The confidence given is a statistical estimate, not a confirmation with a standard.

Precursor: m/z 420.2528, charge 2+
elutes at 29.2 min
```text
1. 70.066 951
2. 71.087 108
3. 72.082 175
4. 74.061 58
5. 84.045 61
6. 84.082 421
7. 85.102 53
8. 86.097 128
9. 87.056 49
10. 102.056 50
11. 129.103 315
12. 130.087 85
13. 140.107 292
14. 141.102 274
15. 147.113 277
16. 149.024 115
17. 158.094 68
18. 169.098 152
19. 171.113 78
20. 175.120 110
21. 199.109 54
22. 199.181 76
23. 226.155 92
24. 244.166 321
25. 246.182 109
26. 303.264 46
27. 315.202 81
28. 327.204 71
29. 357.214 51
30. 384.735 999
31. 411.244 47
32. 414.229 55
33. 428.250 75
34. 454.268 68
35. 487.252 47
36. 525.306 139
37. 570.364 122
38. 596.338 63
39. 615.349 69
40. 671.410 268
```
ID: APTK(prop)AAPK
Reliability: 80%
Could also be: none of these [20%]
Fragment annotation:
70.066 imm P
74.061 imm T
84.082 imm K-NH3
129.103 y1-H2O
130.087 y1-NH3
141.102 a2
147.113 y1
169.098 b2
171.113 PT-CO internal
199.109 PT internal
226.155 y2-H2O
244.166 y2
315.202 y3
327.204 y6-H2O++
357.214 TK(prop)A internal
384.735 y7++
428.250 TK(prop)AA internal
454.268 b4
525.306 b5
570.364 y5
596.338 b6
671.410 y6

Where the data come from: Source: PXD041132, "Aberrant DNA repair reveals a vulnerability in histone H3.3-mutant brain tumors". Organism(s): Homo sapiens. The study asks how pediatric glioma histone H3.3 mutations (K27M, G34R, G34V) affect histone modifications alongside aberrant DNA repair. U2OS cells expressing SNAP-tagged wild-type or mutant H3.3 were extracted, and histone bands were profiled for post-translational modifications by label-free LC-MS/MS, with solvent blanks included. The sample: strain: U2OS; material: cells (histone gel bands from total extract). Cleaved with trypsin. Peptides were fragmented with HCD and the spectra were recorded on Q Exactive HF.